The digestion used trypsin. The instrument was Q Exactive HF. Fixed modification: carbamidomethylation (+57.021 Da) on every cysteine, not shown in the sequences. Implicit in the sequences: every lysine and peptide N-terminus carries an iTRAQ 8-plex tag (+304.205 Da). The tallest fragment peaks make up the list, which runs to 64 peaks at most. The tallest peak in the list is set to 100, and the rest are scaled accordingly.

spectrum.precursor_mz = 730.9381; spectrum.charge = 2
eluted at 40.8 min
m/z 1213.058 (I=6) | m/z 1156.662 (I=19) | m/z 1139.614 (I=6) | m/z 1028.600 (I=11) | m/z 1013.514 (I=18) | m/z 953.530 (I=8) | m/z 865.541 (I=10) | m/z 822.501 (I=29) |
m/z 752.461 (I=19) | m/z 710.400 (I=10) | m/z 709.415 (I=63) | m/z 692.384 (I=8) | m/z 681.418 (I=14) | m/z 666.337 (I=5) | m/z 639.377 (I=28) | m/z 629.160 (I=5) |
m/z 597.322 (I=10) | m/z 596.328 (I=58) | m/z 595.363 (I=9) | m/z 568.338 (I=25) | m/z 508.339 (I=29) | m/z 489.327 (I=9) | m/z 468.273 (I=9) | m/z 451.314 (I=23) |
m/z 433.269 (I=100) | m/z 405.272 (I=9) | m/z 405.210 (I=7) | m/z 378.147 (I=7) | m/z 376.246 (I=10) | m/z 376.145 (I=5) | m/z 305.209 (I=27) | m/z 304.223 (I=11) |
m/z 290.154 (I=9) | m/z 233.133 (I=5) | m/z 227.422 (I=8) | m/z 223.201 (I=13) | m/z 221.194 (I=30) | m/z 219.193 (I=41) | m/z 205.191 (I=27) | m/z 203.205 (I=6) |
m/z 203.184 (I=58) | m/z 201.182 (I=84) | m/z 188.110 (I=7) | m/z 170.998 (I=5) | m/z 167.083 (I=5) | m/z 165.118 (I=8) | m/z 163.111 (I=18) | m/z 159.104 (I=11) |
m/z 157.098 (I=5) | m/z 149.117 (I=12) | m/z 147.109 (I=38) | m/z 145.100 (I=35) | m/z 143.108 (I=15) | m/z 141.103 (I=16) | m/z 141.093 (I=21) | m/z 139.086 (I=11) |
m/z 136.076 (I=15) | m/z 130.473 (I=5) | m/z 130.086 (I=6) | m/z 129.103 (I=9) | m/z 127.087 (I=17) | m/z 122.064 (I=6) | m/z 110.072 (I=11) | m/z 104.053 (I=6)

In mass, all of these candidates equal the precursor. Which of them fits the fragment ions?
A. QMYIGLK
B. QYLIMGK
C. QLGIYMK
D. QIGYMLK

B

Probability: 99%
Peak assignments:
  104.053 imm(M)
  136.076 imm(Y)
  305.209 whole tag
  405.272 a1
  433.269 b1
  451.314 y1
  508.339 y2
  568.338 a2
  596.328 b2
  639.377 y3
  681.418 a3
  692.384 b3-NH3
  709.415 b3
  752.461 y4
  822.501 b4
  865.541 y5
  953.530 b5
  1028.600 y6